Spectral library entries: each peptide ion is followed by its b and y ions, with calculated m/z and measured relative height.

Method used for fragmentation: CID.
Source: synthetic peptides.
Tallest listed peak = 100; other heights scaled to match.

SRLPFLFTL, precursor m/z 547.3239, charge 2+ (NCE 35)
233.15 <33> (y2)
244.14 <2> (b2)
357.22 <6> (b3)
380.22 <20> (y3)
431.25 <9> (b7 2+)
454.28 <1> (b4)
481.78 <100> (b8 2+)
493.30 <4> (y4)
601.35 <9> (b5)
640.37 <1> (y5)
714.43 <33> (b6)
737.42 <7> (y6)
850.51 <4> (y7)
861.50 <65> (b7)
962.55 <8> (b8)

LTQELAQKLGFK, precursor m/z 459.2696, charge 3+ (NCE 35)
147.11 <1> (y1)
147.59 <1> (y2 2+)
215.14 <10> (b2)
232.65 <1> (y4 2+)
294.18 <1> (y2)
296.69 <1> (y5 2+)
343.20 <1> (b3)
351.20 <2> (y3)
360.72 <1> (y6 2+)
396.24 <3> (y7 2+)
452.78 <4> (y8 2+)
464.29 <1> (y4)
472.24 <1> (b4)
513.30 <1> (b9 2+)
517.31 <9> (y9 2+)
541.81 <1> (b10 2+)
581.33 <100> (y10 2+)
585.32 <1> (b5)
592.38 <1> (y5)
631.86 <40> (y11 2+)
656.36 <1> (b6)
720.44 <1> (y6)
784.42 <1> (b7)
791.48 <1> (y7)
912.51 <1> (b8)
1025.60 <1> (b9)
1082.62 <1> (b10)

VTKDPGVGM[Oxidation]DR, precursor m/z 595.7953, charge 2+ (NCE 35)
175.12 <3> (y1)
201.12 <2> (b2)
290.15 <1> (y2)
299.66 <1> (b6 2+)
325.65 <1> (y6 2+)
329.22 <9> (b3)
349.20 <1> (b7 2+)
374.18 <2> (y7 2+)
437.18 <1> (y3)
444.25 <55> (b4)
451.23 <1> (b9 2+)
494.20 <12> (y4)
495.74 <23> (y9 2+)
508.74 <1> (b10 2+)
541.30 <9> (b5)
546.26 <14> (y10 2+)
650.29 <7> (y6)
697.39 <8> (b7)
747.35 <100> (y7)
754.41 <2> (b8)
862.37 <23> (y8)
901.44 <1> (b9)
990.47 <6> (y9)
1016.47 <8> (b10)
1091.52 <1> (y10)

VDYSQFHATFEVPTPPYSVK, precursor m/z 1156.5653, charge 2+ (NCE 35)
378.17 <1> (b3)
465.20 <1> (b4)
496.28 <2> (y4)
593.26 <8> (b5)
593.33 <8> (y5)
598.77 <3> (b10 2+)
663.29 <3> (b11 2+)
690.38 <56> (y6)
712.83 <2> (b12 2+)
718.38 <1> (y13 2+)
740.33 <4> (b6)
761.35 <3> (b13 2+)
786.91 <2> (y14 2+)
791.43 <4> (y7)
860.40 <8> (b15 2+)
860.44 <8> (y15 2+)
877.38 <19> (b7)
888.48 <78> (y8)
908.93 <7> (b16 2+)
924.47 <2> (y16 2+)
948.42 <23> (b8)
967.99 <5> (y17 2+)
987.55 <36> (y9)
990.46 <2> (b17 2+)
1033.98 <3> (b18 2+)
1049.52 <100> (y18 2+)
1107.03 <4> (y19 2+)
1116.59 <21> (y10)
1196.54 <10> (b10)
1263.66 <17> (y11)
1325.58 <34> (b11)
1364.71 <32> (y12)
1424.65 <75> (b12)
1435.75 <28> (y13)
1521.70 <3> (b13)
1572.81 <20> (y14)
1622.75 <24> (b14)
1719.80 <6> (b15)
1719.87 <6> (y15)
1847.93 <1> (y16)
1934.96 <1> (y17)
1979.92 <2> (b17)

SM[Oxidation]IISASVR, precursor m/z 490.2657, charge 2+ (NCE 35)
175.12 <2> (y1)
235.07 <45> (b2)
260.15 <3> (y5 2+)
274.19 <4> (y2)
348.16 <49> (b3)
361.22 <15> (y3)
432.26 <18> (y4)
446.75 <4> (y8 2+)
461.24 <38> (b4)
519.29 <70> (y5)
548.27 <6> (b5)
619.31 <4> (b6)
632.37 <84> (y6)
706.34 <3> (b7)
745.46 <100> (y7)
805.41 <1> (b8)
892.49 <1> (y8)

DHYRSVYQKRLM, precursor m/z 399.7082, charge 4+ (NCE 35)
127.05 <1> (b2 2+)
150.06 <21> (y1)
183.12 <1> (y4 3+)
191.42 <1> (b4 3+)
210.13 <1> (y3 2+)
220.43 <2> (b5 3+)
253.09 <87> (b2)
253.46 <87> (b6 3+)
263.14 <15> (y2)
274.17 <11> (y4 2+)
280.16 <3> (y6 3+)
286.63 <16> (b4 2+)
307.81 <6> (b7 3+)
313.18 <7> (y7 3+)
330.15 <15> (b5 2+)
338.20 <19> (y5 2+)
350.50 <11> (b8 3+)
393.20 <1> (b9 3+)
394.23 <1> (y9 3+)
416.16 <15> (b3)
419.24 <82> (y3)
419.73 <82> (y6 2+)
445.23 <100> (b10 3+)
461.21 <54> (b7 2+)
494.27 <60> (y11 3+)
512.78 <18> (y8 2+)
525.24 <20> (b8 2+)
547.34 <59> (y4)
572.26 <4> (b4)
589.29 <4> (b9 2+)
659.29 <7> (b5)
667.34 <4> (b10 2+)
672.37 <4> (y10 2+)
675.40 <9> (y5)
758.36 <10> (b6)
838.46 <1> (y6)
921.42 <3> (b7)
1024.56 <1> (y8)
1049.48 <1> (b8)

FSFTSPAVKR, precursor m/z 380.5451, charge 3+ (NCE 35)
175.12 <1> (y1)
201.64 <1> (y3 2+)
235.11 <17> (b2)
237.16 <1> (y4 2+)
285.69 <9> (y5 2+)
329.21 <5> (y6 2+)
379.73 <1> (y7 2+)
402.28 <1> (y3)
453.26 <100> (y8 2+)
473.32 <1> (y4)
483.22 <1> (b4)
483.26 <1> (b9 2+)
496.78 <22> (y9 2+)
570.26 <3> (b5)
570.37 <3> (y5)
657.40 <1> (y6)
667.31 <1> (b6)
738.35 <1> (b7)
758.45 <1> (y7)
837.41 <1> (b8)

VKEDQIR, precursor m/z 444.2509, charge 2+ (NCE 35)
175.12 <24> (y1)
228.17 <19> (b2)
288.20 <6> (y2)
300.65 <2> (b5 2+)
330.67 <6> (y5 2+)
357.20 <83> (b6 2+)
357.21 <83> (b3)
394.72 <1> (y6 2+)
416.26 <100> (y3)
472.24 <1> (b4)
531.29 <35> (y4)
600.30 <9> (b5)
660.33 <66> (y5)
713.38 <22> (b6)
788.43 <1> (y6)